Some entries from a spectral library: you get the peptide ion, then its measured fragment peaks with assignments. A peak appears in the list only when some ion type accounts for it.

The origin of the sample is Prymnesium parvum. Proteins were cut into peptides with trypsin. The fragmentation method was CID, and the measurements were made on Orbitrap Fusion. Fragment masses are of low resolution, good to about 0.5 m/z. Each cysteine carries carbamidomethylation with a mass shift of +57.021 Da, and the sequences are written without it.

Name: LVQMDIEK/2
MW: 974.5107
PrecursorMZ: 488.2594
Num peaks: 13
185.2 33 a2
213.2 39 b2
318.1 19 y5++
341.2 13 b3
382.2 17 y6++
479.2 13 precursor-H2O++
504.3 5 y4
587.3 3 b5
635.3 22 y5
636.2 4 y5 13C
763.4 100 y6
764.4 43 y6 13C
862.4 4 y7
Confidence: 99%

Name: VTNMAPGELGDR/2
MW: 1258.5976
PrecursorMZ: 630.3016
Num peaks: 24
297.2 3 b3-H2O
315.2 5 b3
347.2 4 y3
418.2 7 a4
446.2 9 b4
460.2 5 y4
489.3 5 a5
499.2 10 b5-H2O
500.2 12 b5-NH3
501.2 2 b5-NH3 13C
517.3 48 b5
518.2 10 b5 13C
530.3 7 y10++
621.3 8 precursor-H2O++
743.5 100 y7
744.4 28 y7 13C
800.4 3 b8
814.4 26 y8
815.4 7 y8 13C
913.4 2 b9
945.5 6 y9
946.5 2 y9 13C
1059.5 6 y10
1060.4 3 y10 13C
Confidence: 99%

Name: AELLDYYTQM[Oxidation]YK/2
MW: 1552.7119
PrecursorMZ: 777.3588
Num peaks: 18
314.2 32 b3
399.3 15 a4
427.2 31 b4
457.2 35 y3
542.2 32 b5
585.2 26 y4
677.3 66 y10++
686.3 69 y5
705.4 39 b6
768.4 64 precursor-H2O++
849.4 98 y6
868.4 46 b7
969.5 19 b8
995.4 13 y7-NH3
1012.4 44 y7
1127.6 100 y8
1240.5 46 y9
1407.7 20 b11
Confidence: 99%

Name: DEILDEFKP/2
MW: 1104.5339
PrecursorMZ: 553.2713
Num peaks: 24
217.1 5 a2
244.2 9 y2
245.1 16 b2
358.1 12 b3
359.2 1 b3 13C
391.3 3 y3
471.3 10 b4
472.2 2 b4 13C
495.7 14 y8++ or b8++
520.2 4 y4
521.2 1 y4 13C
544.3 3 precursor-H2O++
586.3 3 b5
635.3 12 y5
636.3 4 y5 13C
715.3 5 b6
716.3 1 b6 13C
748.4 19 y6
749.4 8 y6 13C
861.5 11 y7
862.4 36 b7
863.4 13 b7 13C
990.5 100 y8
991.5 48 y8 13C
Confidence: 99%

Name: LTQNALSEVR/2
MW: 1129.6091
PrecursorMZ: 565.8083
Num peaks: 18
175.2 30 y1
274.1 32 y2
385.2 48 y3-H2O
403.3 24 y3
458.7 70 y8++
490.3 100 y4
491.2 20 y4 13C
509.2 20 y9++
511.2 21 b5-NH3
528.3 34 b5
556.8 99 precursor-H2O++
603.4 77 y5
604.3 23 y5 13C
641.3 29 b6
674.4 20 y6
788.4 25 y7
916.6 36 y8
956.5 21 b9
Confidence: 99%